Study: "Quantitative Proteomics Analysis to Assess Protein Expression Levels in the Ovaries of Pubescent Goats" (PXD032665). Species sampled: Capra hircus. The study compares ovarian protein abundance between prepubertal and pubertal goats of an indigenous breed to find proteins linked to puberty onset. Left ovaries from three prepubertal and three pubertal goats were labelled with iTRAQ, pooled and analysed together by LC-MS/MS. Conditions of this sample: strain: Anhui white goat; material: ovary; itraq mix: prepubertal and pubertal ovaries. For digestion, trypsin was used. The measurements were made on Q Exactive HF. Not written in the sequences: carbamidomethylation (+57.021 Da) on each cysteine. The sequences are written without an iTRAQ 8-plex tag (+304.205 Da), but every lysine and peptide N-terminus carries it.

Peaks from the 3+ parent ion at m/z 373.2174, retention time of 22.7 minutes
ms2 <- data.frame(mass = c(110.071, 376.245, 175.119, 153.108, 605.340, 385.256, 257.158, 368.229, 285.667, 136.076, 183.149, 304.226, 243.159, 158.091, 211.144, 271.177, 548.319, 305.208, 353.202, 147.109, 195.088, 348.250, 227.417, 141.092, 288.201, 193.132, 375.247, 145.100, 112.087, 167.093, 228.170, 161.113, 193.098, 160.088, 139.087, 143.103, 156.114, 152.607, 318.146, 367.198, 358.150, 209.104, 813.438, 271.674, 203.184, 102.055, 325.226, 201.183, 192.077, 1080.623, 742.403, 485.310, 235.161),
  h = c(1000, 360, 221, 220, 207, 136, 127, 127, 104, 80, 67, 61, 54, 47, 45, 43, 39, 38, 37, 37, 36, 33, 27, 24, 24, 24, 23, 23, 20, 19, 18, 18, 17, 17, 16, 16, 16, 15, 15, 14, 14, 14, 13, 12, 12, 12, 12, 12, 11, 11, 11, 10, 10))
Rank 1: AHGYPLR
P(correct): 99%
Chemical formula: C44[13C]7H80N15[15N]O12 | Precursor error: -3.9 ppm | Intensity explained: 78% | Bond coverage: 6 of 6 | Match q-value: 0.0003 | From protein: Tenascin XB (A0A8C2SAQ2) | Location: 875-881 | Species: Capra hircus | Observed mass: 1116.630 Da | Residues the ladder does not order: none
Labelled peaks: {"y_1": 175.119, "y_2": 288.201, "y_3": 385.256, "y_3^2": 193.132, "y_4": 548.319, "y_5": 605.340, "y_6": 742.403, "b_1": 376.245, "b_2^2": 257.158, "b_3^2": 285.667, "b_4^2": 367.198, "y_1-NH3": 158.091, "y_2-NH3": 271.177, "y_3-NH3": 368.229, "a_1": 348.250, "a_2": 485.310, "int HG-CO": 167.093, "int PL-CO": 183.149, "int HG": 195.088, "int PL": 211.144, "int GYP": 318.146, "int HGY": 358.150, "Imm-H": 110.071, "Imm-R-NH3": 112.087, "Imm-Y": 136.076}